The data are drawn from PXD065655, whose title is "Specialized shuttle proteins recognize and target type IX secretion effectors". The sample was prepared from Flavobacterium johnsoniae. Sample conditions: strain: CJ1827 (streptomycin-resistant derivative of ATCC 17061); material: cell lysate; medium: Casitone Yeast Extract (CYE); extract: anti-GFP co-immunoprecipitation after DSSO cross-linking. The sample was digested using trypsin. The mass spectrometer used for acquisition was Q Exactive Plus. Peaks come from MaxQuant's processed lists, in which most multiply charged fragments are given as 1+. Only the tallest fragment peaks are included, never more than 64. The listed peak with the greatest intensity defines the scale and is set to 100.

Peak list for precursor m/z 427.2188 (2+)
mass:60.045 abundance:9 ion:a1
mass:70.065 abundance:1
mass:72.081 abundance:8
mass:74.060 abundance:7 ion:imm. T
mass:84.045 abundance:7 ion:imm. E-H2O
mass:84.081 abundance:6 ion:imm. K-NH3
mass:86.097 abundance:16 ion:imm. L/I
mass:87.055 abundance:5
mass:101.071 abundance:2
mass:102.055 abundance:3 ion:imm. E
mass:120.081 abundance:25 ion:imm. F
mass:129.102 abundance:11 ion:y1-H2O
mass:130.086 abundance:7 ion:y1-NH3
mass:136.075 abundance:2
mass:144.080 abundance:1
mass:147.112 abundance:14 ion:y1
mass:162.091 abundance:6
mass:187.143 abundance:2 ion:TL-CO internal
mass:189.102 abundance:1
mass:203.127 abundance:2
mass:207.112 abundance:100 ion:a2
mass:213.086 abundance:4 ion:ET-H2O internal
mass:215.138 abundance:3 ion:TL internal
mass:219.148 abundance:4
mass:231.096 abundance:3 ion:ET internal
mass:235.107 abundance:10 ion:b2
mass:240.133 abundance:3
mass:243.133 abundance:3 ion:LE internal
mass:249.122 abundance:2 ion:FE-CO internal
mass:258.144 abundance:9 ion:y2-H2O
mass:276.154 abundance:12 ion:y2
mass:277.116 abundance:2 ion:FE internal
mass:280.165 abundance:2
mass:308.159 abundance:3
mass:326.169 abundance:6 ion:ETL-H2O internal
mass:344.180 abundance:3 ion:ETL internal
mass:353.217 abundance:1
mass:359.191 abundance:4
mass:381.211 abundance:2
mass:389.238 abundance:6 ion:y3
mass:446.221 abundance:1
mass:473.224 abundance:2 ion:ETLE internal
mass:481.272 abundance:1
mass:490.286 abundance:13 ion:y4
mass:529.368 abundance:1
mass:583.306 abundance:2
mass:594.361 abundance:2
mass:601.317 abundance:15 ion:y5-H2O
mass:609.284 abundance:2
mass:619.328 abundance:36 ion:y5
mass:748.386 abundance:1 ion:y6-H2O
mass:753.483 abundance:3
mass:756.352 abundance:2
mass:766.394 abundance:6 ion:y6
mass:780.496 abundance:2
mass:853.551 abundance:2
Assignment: SFETLEK
Reliability: high
Modifications: none
Elemental formula: C38H60N8O14
Mass error: +0.2 ppm
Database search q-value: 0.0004
Observed mass: 852.423 Da